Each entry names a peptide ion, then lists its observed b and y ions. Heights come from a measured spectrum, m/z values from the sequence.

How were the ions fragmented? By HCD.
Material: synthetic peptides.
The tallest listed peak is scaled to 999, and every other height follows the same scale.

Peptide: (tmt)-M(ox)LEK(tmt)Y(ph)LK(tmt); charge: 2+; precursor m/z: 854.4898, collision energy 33
376.276/999 <y1>
377.206/450 <b1>
489.360/250 <y2>
490.290/160 <b2>
545.327/360 <y4++>
609.849/80 <y5++>
610.314/30 <b5++>
619.332/220 <b3>
666.391/370 <y6++>
732.389/240 <y3>
976.590/60 <b4>
1089.647/170 <y4>
1218.690/40 <y5>
1331.774/120 <y6>
1332.704/100 <b6>

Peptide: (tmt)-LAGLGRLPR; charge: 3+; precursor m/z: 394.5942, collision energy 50
175.119/849 <y1>
193.132/70 <y3++>
271.182/80 <y4++>
272.172/460 <y2>
299.693/10 <y5++>
343.254/999 <b1>
385.256/150 <y3>
399.263/30 <b6++>
414.291/639 <b2>
420.264/20 <y8++>
471.313/490 <b3>
541.357/20 <y4>
584.397/40 <b4>
641.418/30 <b5>
797.519/20 <b6>

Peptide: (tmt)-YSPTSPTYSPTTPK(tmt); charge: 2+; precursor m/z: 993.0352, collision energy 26
376.276/100 <y1>
393.234/290 <b1>
473.328/999 <y2>
480.266/519 <b2>
574.376/170 <y3>
610.840/50 <y9++>
675.424/20 <y4>
678.366/140 <b4>
753.406/120 <y12++>
765.398/450 <b5>
772.477/589 <y5>
796.922/160 <y13++>
859.509/320 <y6>
963.498/100 <b7>
1022.572/70 <y7>
1123.620/20 <y8>
1126.562/220 <b8>
1213.594/450 <b9>
1220.672/430 <y9>
1307.704/100 <y10>
1408.752/40 <y11>
1411.694/120 <b11>
1505.805/320 <y12>
1512.742/380 <b12>
1592.837/130 <y13>

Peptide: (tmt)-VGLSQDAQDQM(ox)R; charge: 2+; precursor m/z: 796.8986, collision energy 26
175.119/170 <y1>
322.154/40 <y2>
329.239/400 <b1>
386.260/110 <b2>
450.213/769 <y3>
499.344/250 <b3>
565.240/40 <y4>
586.376/100 <b4>
693.298/40 <y5>
714.435/110 <b5>
764.336/649 <y6>
829.462/999 <b6>
879.362/60 <y7>
900.499/80 <b7>
1007.421/40 <y8>
1028.557/160 <b8>
1094.453/140 <y9>
1143.584/889 <b9>
1207.537/30 <y10>
1264.559/260 <y11>
1271.643/90 <b10>
1418.678/70 <b11>

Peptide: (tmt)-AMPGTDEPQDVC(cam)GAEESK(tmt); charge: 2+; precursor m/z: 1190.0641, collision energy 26
301.207/180 <b1>
376.276/130 <y1>
432.248/999 <b2>
463.308/250 <y2>
529.301/30 <b3>
586.322/40 <b4>
592.350/140 <y3>
687.370/60 <b5>
721.393/90 <y4>
792.430/30 <y5>
802.397/799 <b6>
849.452/130 <y6>
931.439/440 <b7>
974.444/589 <y16++>
1009.482/190 <y7>
1039.964/250 <y17++>
1108.551/440 <y8>
1156.551/60 <b9>
1223.578/40 <y9>
1271.578/280 <b10>
1370.646/60 <b11>
1448.689/190 <y11>
1530.677/30 <b12>
1577.731/170 <y12>
1947.880/30 <y16>

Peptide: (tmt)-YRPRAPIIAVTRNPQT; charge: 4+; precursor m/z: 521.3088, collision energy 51
120.066/320 <y1>
268.168/450 <b4+++>
275.171/310 <b2++>
291.847/160 <b5+++>
308.164/70 <y5++>
324.198/729 <b6+++>
345.177/180 <y3>
361.892/320 <b7+++>
393.234/739 <b1>
399.587/190 <b8+++>
401.748/410 <b4++>
423.266/310 <b9+++>
437.266/150 <b5++>
485.793/589 <b6++>
542.005/100 <b12+++>
542.335/999 <b7++>
549.335/120 <b2>
598.877/360 <b8++>
615.321/190 <y5>
634.395/430 <b9++>
646.387/100 <b3>
716.369/300 <y6>
734.453/140 <b11++>
815.437/180 <y7>
886.474/170 <y8>
1083.662/70 <b7>

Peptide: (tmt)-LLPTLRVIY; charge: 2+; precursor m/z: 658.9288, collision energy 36
182.081/40 <y1>
295.165/60 <y2>
343.254/699 <b1>
456.338/689 <b2>
462.316/579 <b6++>
511.850/220 <b7++>
550.335/130 <y4>
553.391/20 <b3>
568.392/300 <b8++>
654.439/340 <b4>
663.419/100 <y5>
764.466/40 <y6>
767.523/120 <b5>
861.519/999 <y7>
974.603/549 <y8>

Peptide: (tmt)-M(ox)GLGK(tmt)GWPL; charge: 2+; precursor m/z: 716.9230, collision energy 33
229.155/240 <y2>
377.206/100 <b1>
415.234/20 <y3>
434.227/20 <b2>
481.299/80 <b5++>
509.810/90 <b6++>
547.311/40 <b3>
602.849/999 <b7++>
651.376/40 <b8++>
829.513/30 <y5>
886.535/60 <y6>
999.619/10 <y7>
1018.612/10 <b6>
1056.640/90 <y8>
1204.691/50 <b7>

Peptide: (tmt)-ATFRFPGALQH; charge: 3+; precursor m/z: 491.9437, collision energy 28
156.077/370 <y1>
311.669/10 <y6++>
353.216/40 <b4++>
402.255/10 <b2>
426.750/10 <b5++>
503.787/20 <b7++>
539.306/180 <b8++>
549.323/10 <b3>
595.848/330 <b9++>
622.331/30 <y6>
659.877/999 <b10++>
1077.604/10 <b8>
1190.688/40 <b9>

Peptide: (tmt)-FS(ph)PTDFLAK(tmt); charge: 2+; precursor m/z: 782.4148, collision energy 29
376.276/370 <y1>
377.239/180 <b1>
447.313/150 <y2>
544.237/509 <b2>
560.397/100 <y3>
707.465/599 <y4>
822.492/50 <y5>
857.364/200 <b5>
1020.593/999 <y7>
1188.554/40 <b8>